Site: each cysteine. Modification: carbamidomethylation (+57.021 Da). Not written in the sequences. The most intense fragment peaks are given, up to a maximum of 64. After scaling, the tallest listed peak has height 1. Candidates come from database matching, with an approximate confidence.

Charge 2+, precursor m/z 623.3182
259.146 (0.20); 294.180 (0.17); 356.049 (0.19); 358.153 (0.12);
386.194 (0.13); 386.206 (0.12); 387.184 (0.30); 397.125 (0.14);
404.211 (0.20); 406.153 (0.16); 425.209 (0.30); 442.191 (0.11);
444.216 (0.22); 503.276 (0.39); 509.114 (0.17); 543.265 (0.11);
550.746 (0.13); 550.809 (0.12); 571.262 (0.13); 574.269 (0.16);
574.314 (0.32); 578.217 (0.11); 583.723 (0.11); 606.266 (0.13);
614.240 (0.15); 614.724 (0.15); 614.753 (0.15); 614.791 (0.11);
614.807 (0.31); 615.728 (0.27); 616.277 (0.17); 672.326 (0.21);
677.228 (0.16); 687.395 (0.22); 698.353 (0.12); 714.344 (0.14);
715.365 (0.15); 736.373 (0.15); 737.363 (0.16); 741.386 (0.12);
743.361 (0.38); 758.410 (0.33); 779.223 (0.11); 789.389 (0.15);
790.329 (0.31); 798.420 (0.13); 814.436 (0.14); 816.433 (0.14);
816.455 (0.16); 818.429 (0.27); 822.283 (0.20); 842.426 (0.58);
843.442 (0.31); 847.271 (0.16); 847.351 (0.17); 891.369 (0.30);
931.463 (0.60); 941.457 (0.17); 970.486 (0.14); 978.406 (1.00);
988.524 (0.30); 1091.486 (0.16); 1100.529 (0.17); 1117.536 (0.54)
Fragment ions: {"y8": 931.46, "b7": 842.43, "y9": 1117.54, "y4": 503.28, "b6": 743.36, "y5": 574.31, "p-NH3++": 614.81, "y3-NH3": 387.18, "y6": 687.40, "b5": 672.33, "y3": 404.21, "a6": 715.37, "b8": 970.49, "y7": 816.43, "a7": 814.44, "y7-H2O": 798.42, "y3-H2O": 386.19, "internal DEL": 358.15}
Best match: KWDELAVQEK
Confidence in the match: high
Mods: none | Molecular formula: C56H88N14O18 | Share of listed intensity explained: 36% | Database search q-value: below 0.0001 | Stretches of unproven order: E9-K10

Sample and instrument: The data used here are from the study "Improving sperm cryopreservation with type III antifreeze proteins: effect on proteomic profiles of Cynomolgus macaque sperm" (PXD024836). Sample details: organism: Macaca fascicularis; material: sperm. Peptides were produced with trypsin as the protease. Source instrument: timsTOF Pro.